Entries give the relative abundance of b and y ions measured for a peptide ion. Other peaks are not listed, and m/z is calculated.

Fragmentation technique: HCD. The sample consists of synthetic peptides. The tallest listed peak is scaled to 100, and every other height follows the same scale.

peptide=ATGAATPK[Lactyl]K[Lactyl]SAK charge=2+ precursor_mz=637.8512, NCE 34
147.1128 Th / 18 "y1+"
173.0921 Th / 15 "b2+"
218.1499 Th / 5 "y2+"
230.1135 Th / 18 "b3+"
301.1506 Th / 21 "b4+"
305.1819 Th / 9 "y3+"
372.1878 Th / 5 "b5+"
401.7371 Th / 12 "y6++"
452.2609 Th / 5 "y7++"
473.2354 Th / 2 "b6+"
505.2980 Th / 15 "y4+"
529.2798 Th / 2 "b10++"
570.2882 Th / 3 "b7+"
705.4141 Th / 5 "y5+"
802.4669 Th / 100 "y6+"
903.5146 Th / 42 "y7+"
974.5517 Th / 34 "y8+"
1045.5887 Th / 6 "y9+"
1057.5524 Th / 1 "b10+"
1102.6102 Th / 24 "y10+"
1128.5895 Th / 2 "b11+"

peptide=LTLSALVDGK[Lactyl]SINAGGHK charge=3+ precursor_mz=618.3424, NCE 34
147.1128 Th / 7 "y1+"
215.1390 Th / 53 "b2+"
284.1717 Th / 6 "y2+"
328.2231 Th / 2 "b3+"
341.1932 Th / 6 "y3+"
348.6930 Th / 2 "y7++"
392.2090 Th / 2 "y8++"
398.2146 Th / 22 "y4+"
415.2551 Th / 3 "b4+"
469.2518 Th / 22 "y5+"
486.2922 Th / 6 "b5+"
492.2671 Th / 3 "y9++"
520.7778 Th / 10 "y10++"
578.2913 Th / 11 "y11++"
583.2947 Th / 44 "y6+"
599.3763 Th / 2 "b6+"
627.8255 Th / 15 "y12++"
684.3675 Th / 12 "y13++"
696.3787 Th / 25 "y7+"
719.8860 Th / 8 "y14++"
763.4021 Th / 11 "y15++"
783.4108 Th / 84 "y8+"
785.4278 Th / 7 "b16++"
813.4716 Th / 1 "b8+"
819.9441 Th / 8 "y16++"
983.5269 Th / 14 "y9+"
1040.5483 Th / 54 "y10+"
1155.5753 Th / 100 "y11+"
1254.6437 Th / 42 "y12+"
1367.7278 Th / 7 "y13+"
1438.7649 Th / 2 "y14+"
1525.7969 Th / 2 "y15+"

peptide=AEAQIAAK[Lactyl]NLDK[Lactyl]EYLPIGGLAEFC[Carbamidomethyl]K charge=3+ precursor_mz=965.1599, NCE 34
147.1128 Th / 4 "y1+"
201.0870 Th / 16 "b2+"
227.6096 Th / 1 "y3++"
272.1241 Th / 9 "b3+"
400.1827 Th / 12 "b4+"
513.2667 Th / 13 "b5+"
584.3038 Th / 10 "b6+"
655.3409 Th / 7 "b7+"
824.3971 Th / 5 "y7+"
855.4570 Th / 9 "b8+"
881.4186 Th / 11 "y8+"
969.5000 Th / 4 "b9+"
1082.5841 Th / 9 "b10+"
1120.0693 Th / 100 "y18++"
1197.6110 Th / 5 "b11+"
1397.7271 Th / 2 "b12+"
1526.7697 Th / 4 "b13+"

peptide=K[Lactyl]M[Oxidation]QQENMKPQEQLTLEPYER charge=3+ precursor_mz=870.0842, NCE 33
175.1190 Th / 29 "y1+"
348.1588 Th / 34 "b2+"
476.2173 Th / 14 "b3+"
564.2776 Th / 76 "y4+"
604.2759 Th / 9 "b4+"
693.3203 Th / 29 "y5+"
733.3185 Th / 5 "b5+"
751.8779 Th / 19 "y12++"
806.4043 Th / 34 "y6+"
815.9254 Th / 17 "y13++"
847.3615 Th / 9 "b6+"
907.4520 Th / 75 "y7+"
938.4671 Th / 8 "y15++"
978.4019 Th / 9 "b7+"
1002.9884 Th / 12 "y16++"
1020.5360 Th / 31 "y8+"
1067.0177 Th / 6 "y17++"
1131.0470 Th / 7 "y18++"
1148.5946 Th / 27 "y9+"
1204.5647 Th / 6 "y19++"
1277.6372 Th / 25 "y10+"
1405.6958 Th / 11 "y11+"
1502.7485 Th / 100 "y12+"
1630.8435 Th / 9 "y13+"

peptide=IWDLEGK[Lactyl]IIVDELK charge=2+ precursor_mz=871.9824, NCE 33
147.1128 Th / 12 "y1+"
260.1969 Th / 19 "y2+"
300.1707 Th / 41 "b2+"
389.2395 Th / 12 "y3+"
415.1976 Th / 100 "b3+"
415.2551 Th / 1 "y7++"
504.2664 Th / 38 "y4+"
515.3132 Th / 1 "y8++"
528.2817 Th / 7 "b4+"
603.3348 Th / 41 "y5+"
657.3243 Th / 5 "b5+"
716.4189 Th / 47 "y6+"
829.5029 Th / 41 "y7+"
914.4618 Th / 8 "b7+"
1029.6190 Th / 15 "y8+"
1086.6405 Th / 87 "y9+"
1215.6831 Th / 51 "y10+"
1328.7672 Th / 30 "y11+"
1443.7941 Th / 64 "y12+"
1629.8734 Th / 4 "y13+"

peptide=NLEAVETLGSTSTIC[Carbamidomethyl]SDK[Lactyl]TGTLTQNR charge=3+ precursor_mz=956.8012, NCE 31
175.1190 Th / 20 "y1+"
228.1343 Th / 66 "b2+"
289.1619 Th / 33 "y2+"
316.1797 Th / 1 "y5++"
357.1768 Th / 44 "b3+"
417.2205 Th / 34 "y3+"
428.2140 Th / 51 "b4+"
445.7382 Th / 1 "y8++"
518.2681 Th / 84 "y4+"
527.2824 Th / 22 "b5+"
545.7962 Th / 3 "y9++"
603.3097 Th / 1 "y10++"
631.3522 Th / 39 "y5+"
646.8257 Th / 2 "y11++"
656.3250 Th / 6 "b6+"
726.8410 Th / 1 "y12++"
732.3999 Th / 32 "y6+"
757.3727 Th / 14 "b7+"
789.4213 Th / 100 "y7+"
870.4567 Th / 12 "b8+"
890.4690 Th / 70 "y8+"
927.4782 Th / 4 "b9+"
989.9673 Th / 1 "b18++"
999.9734 Th / 1 "y18++"
1014.5102 Th / 2 "b10+"
1040.4912 Th / 1 "b19++"
1069.0020 Th / 3 "b20++"
1090.5851 Th / 22 "y9+"
1115.5579 Th / 1 "b11+"
1202.5900 Th / 1 "b12+"
1205.6121 Th / 14 "y10+"
1292.6440 Th / 26 "y11+"
1303.6376 Th / 1 "b13+"
1321.1346 Th / 26 "y24++"
1576.7523 Th / 1 "b15+"

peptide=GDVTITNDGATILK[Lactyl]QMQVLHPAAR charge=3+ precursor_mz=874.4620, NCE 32
173.0557 Th / 5 "b2+"
175.1190 Th / 21 "y1+"
246.1561 Th / 8 "y2+"
272.1241 Th / 28 "b3+"
276.1561 Th / 8 "y5++"
317.1932 Th / 8 "y3+"
373.1718 Th / 35 "b4+"
382.2323 Th / 6 "y7++"
414.2459 Th / 100 "y4+"
486.2558 Th / 2 "b5+"
551.3049 Th / 31 "y5+"
575.8111 Th / 1 "y10++"
587.3035 Th / 1 "b6+"
664.3889 Th / 19 "y6+"
675.8691 Th / 1 "y11++"
732.4112 Th / 4 "y12++"
763.4573 Th / 20 "y7+"
788.9532 Th / 12 "y13++"
839.4771 Th / 23 "y14++"
874.9956 Th / 2 "y15++"
891.5159 Th / 11 "y8+"
903.5063 Th / 22 "y16++"
961.0198 Th / 6 "y17++"
1018.0413 Th / 22 "y18++"
1022.5564 Th / 13 "y9+"
1068.5652 Th / 27 "y19++"
1125.1072 Th / 5 "y20++"
1150.6150 Th / 29 "y10+"
1175.6310 Th / 9 "y21++"
1350.7311 Th / 22 "y11+"
1463.8152 Th / 16 "y12+"
1576.8992 Th / 2 "y13+"
1677.9469 Th / 1 "y14+"

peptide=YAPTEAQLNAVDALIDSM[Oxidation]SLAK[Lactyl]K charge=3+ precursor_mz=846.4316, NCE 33
147.1128 Th / 25 "y1+"
235.1077 Th / 18 "b2+"
332.1605 Th / 2 "b3+"
347.2289 Th / 56 "y2+"
418.2660 Th / 53 "y3+"
426.7284 Th / 2 "y7++"
433.2082 Th / 3 "b4+"
531.3501 Th / 15 "y4+"
540.7839 Th / 4 "y9++"
562.2507 Th / 12 "b5+"
597.3259 Th / 2 "y10++"
618.3821 Th / 31 "y5+"
633.2878 Th / 13 "b6+"
761.3464 Th / 19 "b7+"
765.4175 Th / 12 "y6+"
852.4495 Th / 42 "y7+"
874.4305 Th / 19 "b8+"
967.4765 Th / 100 "y8+"
988.4734 Th / 11 "b9+"
1059.5105 Th / 28 "b10+"
1080.5605 Th / 73 "y9+"
1158.5790 Th / 6 "b11+"
1193.6447 Th / 16 "y10+"
1264.6818 Th / 8 "y11+"
1273.6060 Th / 13 "b12+"
1344.6431 Th / 14 "b13+"
1379.7086 Th / 20 "y12+"
1457.7271 Th / 2 "b14+"
1478.7771 Th / 5 "y13+"
1549.8142 Th / 2 "y14+"

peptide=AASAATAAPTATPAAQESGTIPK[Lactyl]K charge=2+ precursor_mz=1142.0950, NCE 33
143.0815 Th / 9 "b2+"
230.1135 Th / 11 "b3+"
301.1506 Th / 20 "b4+"
347.2289 Th / 9 "y2+"
372.1878 Th / 25 "b5+"
444.2816 Th / 100 "y3+"
473.2354 Th / 24 "b6+"
544.2725 Th / 20 "b7+"
557.3657 Th / 8 "y4+"
615.3097 Th / 9 "b8+"
802.4669 Th / 9 "y7+"
931.5095 Th / 9 "y8+"
1059.5681 Th / 7 "y9+"
1130.6052 Th / 8 "y10+"
1298.6951 Th / 34 "y12+"
1668.8802 Th / 29 "y16+"